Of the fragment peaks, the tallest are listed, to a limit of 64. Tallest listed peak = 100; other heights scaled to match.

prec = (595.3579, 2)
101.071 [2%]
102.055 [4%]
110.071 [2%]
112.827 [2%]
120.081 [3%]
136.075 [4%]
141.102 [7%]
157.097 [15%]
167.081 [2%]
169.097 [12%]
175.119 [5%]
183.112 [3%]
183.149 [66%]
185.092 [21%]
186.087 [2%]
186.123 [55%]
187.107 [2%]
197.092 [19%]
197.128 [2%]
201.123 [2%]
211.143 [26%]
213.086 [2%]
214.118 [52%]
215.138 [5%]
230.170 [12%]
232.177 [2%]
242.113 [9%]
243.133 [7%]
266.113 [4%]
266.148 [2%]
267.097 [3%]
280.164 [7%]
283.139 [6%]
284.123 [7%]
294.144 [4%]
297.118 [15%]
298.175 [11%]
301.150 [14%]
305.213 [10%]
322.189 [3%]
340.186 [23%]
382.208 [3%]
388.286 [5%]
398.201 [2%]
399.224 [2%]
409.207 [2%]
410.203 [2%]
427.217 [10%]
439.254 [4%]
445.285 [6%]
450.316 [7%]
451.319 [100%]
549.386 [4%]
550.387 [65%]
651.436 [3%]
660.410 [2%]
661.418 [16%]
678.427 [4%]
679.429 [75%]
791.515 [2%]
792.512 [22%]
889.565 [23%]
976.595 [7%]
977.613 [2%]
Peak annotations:
y1 451.319
y3 679.429
PI-CO internal 183.149
y2 550.387
a2 186.123
b2 214.118
PI internal 211.143
PIE internal 340.186
y5 889.565
y4 792.512
SP internal 185.092
b2-NH3 197.092
y3-H2O 661.418
SP-CO internal 157.097
b3 301.150
VS-H2O internal 169.097
SPI internal 298.175
SPIE internal 427.217
tag ion 305.213
SPI-H2O internal 280.164
IE internal 243.133
b3-NH3 284.123
y6 976.595
b3-H2O 283.139
y5^2 445.285
IE-CO internal 215.138
E immonium 102.055
PIEV internal 439.254
b4 398.201
SP-H2O internal 167.081
VS internal 187.107
Match: NVSPIEVK(+304.21) (0.99)
Mods: a TMTpro tag on K8
Chemical formula: C47[13C]7H93N11[15N]2O16
Theoretical neutral mass: 1188.7039 Da
Precursor error: -2.2 ppm
Explained intensity: 84%
Bond coverage: 6 of 7
Order taken from the database: N1-V2

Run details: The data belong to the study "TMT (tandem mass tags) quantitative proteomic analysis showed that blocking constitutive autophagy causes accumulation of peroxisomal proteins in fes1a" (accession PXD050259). This one is from Arabidopsis thaliana. Recorded for this sample: material: seedlings; medium: MS solid medium. Digestion of the proteins employed trypsin. Mass spectrometer Q Exactive HF, fragmentation HCD.